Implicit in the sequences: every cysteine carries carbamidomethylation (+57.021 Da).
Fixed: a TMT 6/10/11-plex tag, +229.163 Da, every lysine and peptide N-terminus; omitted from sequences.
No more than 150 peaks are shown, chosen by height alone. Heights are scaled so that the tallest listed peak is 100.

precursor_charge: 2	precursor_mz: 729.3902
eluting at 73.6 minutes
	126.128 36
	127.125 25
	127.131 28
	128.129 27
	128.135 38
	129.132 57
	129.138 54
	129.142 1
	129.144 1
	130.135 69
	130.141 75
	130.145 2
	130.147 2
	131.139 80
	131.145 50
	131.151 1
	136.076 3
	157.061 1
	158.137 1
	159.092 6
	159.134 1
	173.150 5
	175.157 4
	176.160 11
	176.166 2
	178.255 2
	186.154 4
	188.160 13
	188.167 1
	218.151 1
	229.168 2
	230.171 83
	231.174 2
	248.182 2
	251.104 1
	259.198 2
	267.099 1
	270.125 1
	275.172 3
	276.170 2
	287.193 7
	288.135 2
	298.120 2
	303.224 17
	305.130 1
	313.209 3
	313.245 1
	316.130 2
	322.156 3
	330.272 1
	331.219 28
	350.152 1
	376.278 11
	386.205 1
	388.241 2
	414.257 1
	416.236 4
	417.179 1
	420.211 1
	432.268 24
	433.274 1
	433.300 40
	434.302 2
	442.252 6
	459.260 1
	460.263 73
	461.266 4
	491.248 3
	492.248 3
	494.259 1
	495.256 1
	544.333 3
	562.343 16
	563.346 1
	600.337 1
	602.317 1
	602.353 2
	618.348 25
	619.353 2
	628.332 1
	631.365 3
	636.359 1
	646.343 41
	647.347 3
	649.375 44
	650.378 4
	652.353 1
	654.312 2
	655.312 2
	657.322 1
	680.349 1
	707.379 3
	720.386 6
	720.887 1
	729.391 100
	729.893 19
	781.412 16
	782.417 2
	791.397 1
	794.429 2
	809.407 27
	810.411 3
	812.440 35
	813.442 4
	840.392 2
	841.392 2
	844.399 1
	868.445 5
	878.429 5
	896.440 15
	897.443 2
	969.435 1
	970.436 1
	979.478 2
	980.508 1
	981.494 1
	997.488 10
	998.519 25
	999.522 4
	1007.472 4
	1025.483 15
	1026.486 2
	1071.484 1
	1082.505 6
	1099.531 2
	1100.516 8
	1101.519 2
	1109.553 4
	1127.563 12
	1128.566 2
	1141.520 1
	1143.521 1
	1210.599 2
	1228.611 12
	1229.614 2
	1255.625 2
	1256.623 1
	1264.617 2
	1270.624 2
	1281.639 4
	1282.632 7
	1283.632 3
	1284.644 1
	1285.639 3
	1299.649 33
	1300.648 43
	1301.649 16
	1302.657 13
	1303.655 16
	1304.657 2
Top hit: TEWYSEGK - almost certain
PTMs: only the fixed ones
Formula: C61[13C]8H102N12[15N]2O20
Monoisotopic mass: 1456.7604 Da
Mass error: +3.7 ppm
Intensity explained: 82%
Bond coverage: 7 of 7
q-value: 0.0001
Measured neutral mass: 1456.766 Da
Fragment matches: 126.128 is reporter ion, 127.125 is reporter ion, 127.131 is reporter ion, 128.129 is reporter ion, 128.135 is reporter ion, 129.132 is reporter ion, 129.138 is reporter ion, 129.142 is reporter ion, 129.144 is reporter ion, 130.135 is reporter ion, 130.141 is reporter ion, 130.145 is reporter ion, 130.147 is reporter ion, 131.139 is reporter ion, 131.145 is reporter ion, 131.151 is reporter ion, 136.076 is immonium Y, 159.092 is immonium W, 230.171 is tag ion, 231.174 is tag ion isotope, 251.104 is internal YS, 288.135 is internal EW-CO, 298.120 is internal EW-H2O, 303.224 is a1+, 316.130 is internal EW, 322.156 is internal WY-CO, 331.219 is b1+, 350.152 is internal WY, 376.278 is y1+, 432.268 is a2+, 433.274 is a2+ isotope, 433.300 is y2+, 434.302 is y2+ isotope, 442.252 is b2-H2O+, 460.263 is b2+, 461.266 is b2+ isotope, 491.248 is y6-NH3++, 544.333 is y3-H2O+, 562.343 is y3+, 563.346 is y3+ isotope, 618.348 is a3+, 619.353 is a3+ isotope, 628.332 is b3-H2O+, 631.365 is y4-H2O+, 646.343 is b3+, 647.347 is b3+ isotope, 649.375 is y4+, 650.378 is y4+ isotope, 720.386 is precursor-H2O++, 720.887 is precursor-H2O++ isotope, 729.391 is precursor++, 729.893 is precursor++ isotope, 781.412 is a4+, 782.417 is a4+ isotope, 791.397 is b4-H2O+, 794.429 is y5-H2O+, 809.407 is b4+, 810.411 is b4+ isotope, 812.440 is y5+, 813.442 is y5+ isotope, 868.445 is a5+, 878.429 is b5-H2O+, 896.440 is b5+, 897.443 is b5+ isotope, 980.508 is y6-H2O+, 981.494 is y6-NH3+, 997.488 is a6+, 998.519 is y6+, 999.522 is y6+ isotope, 1007.472 is b6-H2O+, 1025.483 is b6+, 1026.486 is b6+ isotope, 1082.505 is b7+, 1109.553 is y7-H2O+, 1127.563 is y7+, 1128.566 is y7+ isotope

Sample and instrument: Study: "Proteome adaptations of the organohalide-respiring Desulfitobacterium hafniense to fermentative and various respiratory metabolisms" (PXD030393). Sample origin: Desulfitobacterium hafniense DCB-2. The enzyme used for digestion was trypsin. The fragmentation method was HCD, and the measurements were made on Orbitrap Fusion Lumos.